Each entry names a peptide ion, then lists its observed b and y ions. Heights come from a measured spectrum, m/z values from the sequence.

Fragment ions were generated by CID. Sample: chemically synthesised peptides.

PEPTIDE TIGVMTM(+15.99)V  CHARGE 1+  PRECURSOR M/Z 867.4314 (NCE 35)
#1 mz: 265.122 rel_int: 13 ion: y2
#2 mz: 272.160 rel_int: 3 ion: b3
#3 mz: 366.169 rel_int: 68 ion: y3
#4 mz: 371.229 rel_int: 13 ion: b4
#5 mz: 497.210 rel_int: 84 ion: y4
#6 mz: 502.269 rel_int: 19 ion: b5
#7 mz: 596.278 rel_int: 17 ion: y5
#8 mz: 603.317 rel_int: 18 ion: b6
#9 mz: 653.300 rel_int: 100 ion: y6
#10 mz: 750.352 rel_int: 55 ion: b7
#11 mz: 766.384 rel_int: 4 ion: y7

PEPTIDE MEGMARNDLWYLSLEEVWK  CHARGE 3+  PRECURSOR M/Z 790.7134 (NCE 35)
#1 mz: 261.090 rel_int: 2 ion: b2
#2 mz: 318.112 rel_int: 1 ion: b3
#3 mz: 333.192 rel_int: 11 ion: y2
#4 mz: 432.261 rel_int: 6 ion: y3
#5 mz: 502.277 rel_int: 4 ion: y8++
#6 mz: 509.726 rel_int: 5 ion: b9++
#7 mz: 520.189 rel_int: 1 ion: b5
#8 mz: 561.303 rel_int: 23 ion: y4
#9 mz: 583.808 rel_int: 8 ion: y9++
#10 mz: 602.766 rel_int: 31 ion: b10++
#11 mz: 676.291 rel_int: 18 ion: b6
#12 mz: 684.297 rel_int: 43 ion: b11++
#13 mz: 690.346 rel_int: 45 ion: y5
#14 mz: 733.390 rel_int: 5 ion: y11++
#15 mz: 740.839 rel_int: 62 ion: b12++
#16 mz: 784.355 rel_int: 1 ion: b13++
#17 mz: 803.430 rel_int: 32 ion: y6
#18 mz: 840.897 rel_int: 11 ion: b14++
#19 mz: 890.462 rel_int: 100 ion: y7
#20 mz: 905.360 rel_int: 17 ion: b8
#21 mz: 925.975 rel_int: 1 ion: y14++
#22 mz: 961.494 rel_int: 6 ion: y15++
#23 mz: 969.940 rel_int: 9 ion: b16++
#24 mz: 1003.546 rel_int: 42 ion: y8
#25 mz: 1018.444 rel_int: 16 ion: b9
#26 mz: 1019.474 rel_int: 44 ion: b17++
#27 mz: 1027.014 rel_int: 2 ion: y16++
#28 mz: 1055.525 rel_int: 26 ion: y17++
#29 mz: 1112.514 rel_int: 36 ion: b18++
#30 mz: 1120.046 rel_int: 2 ion: y18++
#31 mz: 1166.609 rel_int: 30 ion: y9
#32 mz: 1204.524 rel_int: 15 ion: b10
#33 mz: 1352.688 rel_int: 6 ion: y10
#34 mz: 1367.587 rel_int: 4 ion: b11

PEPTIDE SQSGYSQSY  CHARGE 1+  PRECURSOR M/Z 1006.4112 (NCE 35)
#1 mz: 303.130 rel_int: 4 ion: b3
#2 mz: 360.151 rel_int: 2 ion: b4
#3 mz: 397.172 rel_int: 5 ion: y3
#4 mz: 484.204 rel_int: 16 ion: y4
#5 mz: 523.215 rel_int: 56 ion: b5
#6 mz: 610.247 rel_int: 35 ion: b6
#7 mz: 647.267 rel_int: 11 ion: y5
#8 mz: 704.289 rel_int: 22 ion: y6
#9 mz: 738.305 rel_int: 53 ion: b7
#10 mz: 791.321 rel_int: 100 ion: y7
#11 mz: 825.337 rel_int: 60 ion: b8
#12 mz: 919.379 rel_int: 2 ion: y8

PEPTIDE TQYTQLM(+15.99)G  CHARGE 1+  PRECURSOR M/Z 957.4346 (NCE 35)
#1 mz: 336.159 rel_int: 5 ion: y3
#2 mz: 393.177 rel_int: 10 ion: b3
#3 mz: 464.217 rel_int: 10 ion: y4
#4 mz: 494.225 rel_int: 5 ion: b4
#5 mz: 565.265 rel_int: 34 ion: y5
#6 mz: 622.283 rel_int: 38 ion: b5
#7 mz: 728.328 rel_int: 66 ion: y6
#8 mz: 735.367 rel_int: 97 ion: b6
#9 mz: 882.403 rel_int: 100 ion: b7

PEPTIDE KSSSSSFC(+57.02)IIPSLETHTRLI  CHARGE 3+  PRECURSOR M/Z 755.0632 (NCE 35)
#1 mz: 320.200 rel_int: 1 ion: y5++
#2 mz: 370.724 rel_int: 4 ion: y6++
#3 mz: 390.198 rel_int: 2 ion: b4
#4 mz: 401.287 rel_int: 4 ion: y3
#5 mz: 436.184 rel_int: 4 ion: b8++
#6 mz: 477.230 rel_int: 2 ion: b5
#7 mz: 491.788 rel_int: 4 ion: y8++
#8 mz: 492.726 rel_int: 9 ion: b9++
#9 mz: 502.335 rel_int: 12 ion: y4
#10 mz: 535.304 rel_int: 7 ion: y9++
#11 mz: 549.268 rel_int: 6 ion: b10++
#12 mz: 564.262 rel_int: 3 ion: b6
#13 mz: 583.830 rel_int: 91 ion: y10++
#14 mz: 597.795 rel_int: 2 ion: b11++
#15 mz: 639.394 rel_int: 14 ion: y5
#16 mz: 640.372 rel_int: 17 ion: y11++
#17 mz: 641.311 rel_int: 6 ion: b12++
#18 mz: 696.914 rel_int: 4 ion: y12++
#19 mz: 697.853 rel_int: 6 ion: b13++
#20 mz: 711.331 rel_int: 39 ion: b7
#21 mz: 740.441 rel_int: 19 ion: y6
#22 mz: 762.374 rel_int: 1 ion: b14++
#23 mz: 776.929 rel_int: 1 ion: y13++
#24 mz: 812.898 rel_int: 3 ion: b15++
#25 mz: 850.464 rel_int: 4 ion: y14++
#26 mz: 869.484 rel_int: 18 ion: y7
#27 mz: 871.361 rel_int: 23 ion: b8
#28 mz: 881.427 rel_int: 6 ion: b16++
#29 mz: 893.980 rel_int: 4 ion: y15++
#30 mz: 931.951 rel_int: 4 ion: b17++
#31 mz: 937.496 rel_int: 5 ion: y16++
#32 mz: 981.012 rel_int: 2 ion: y17++
#33 mz: 982.568 rel_int: 6 ion: y8
#34 mz: 984.445 rel_int: 52 ion: b9
#35 mz: 1010.002 rel_int: 3 ion: b18++
#36 mz: 1024.528 rel_int: 10 ion: y18++
#37 mz: 1066.544 rel_int: 3 ion: b19++
#38 mz: 1068.044 rel_int: 42 ion: y19++
#39 mz: 1069.600 rel_int: 27 ion: y9
#40 mz: 1097.530 rel_int: 53 ion: b10
#41 mz: 1166.653 rel_int: 100 ion: y10
#42 mz: 1279.737 rel_int: 3 ion: y11
#43 mz: 1281.614 rel_int: 2 ion: b12
#44 mz: 1394.698 rel_int: 1 ion: b13
#45 mz: 1523.741 rel_int: 1 ion: b14